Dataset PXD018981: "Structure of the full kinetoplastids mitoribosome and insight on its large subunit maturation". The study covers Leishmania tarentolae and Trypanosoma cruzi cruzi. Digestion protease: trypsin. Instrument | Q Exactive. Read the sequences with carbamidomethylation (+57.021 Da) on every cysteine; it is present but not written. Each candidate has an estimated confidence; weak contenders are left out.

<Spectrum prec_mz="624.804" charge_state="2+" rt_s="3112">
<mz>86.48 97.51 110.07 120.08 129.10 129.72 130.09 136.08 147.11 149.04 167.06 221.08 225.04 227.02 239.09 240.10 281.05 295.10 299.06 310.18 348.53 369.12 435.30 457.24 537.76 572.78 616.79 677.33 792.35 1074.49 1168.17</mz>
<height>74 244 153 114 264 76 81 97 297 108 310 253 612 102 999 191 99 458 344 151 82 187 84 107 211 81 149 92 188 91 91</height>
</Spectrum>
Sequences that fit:
* NRYKDDFYK - firm
Elemental formula: C57H81N15O17
Monoisotopic mass: 1247.5935 Da
Share of listed intensity explained: 22%
Order not fixed by the main ion series: N1-D5
Fragment matches:
147.11 y1
310.18 y2
457.24 y3
677.33 b5
792.35 b6
129.10 y1-H2O
130.09 y1-NH3
120.08 imm(F)
136.08 imm(Y)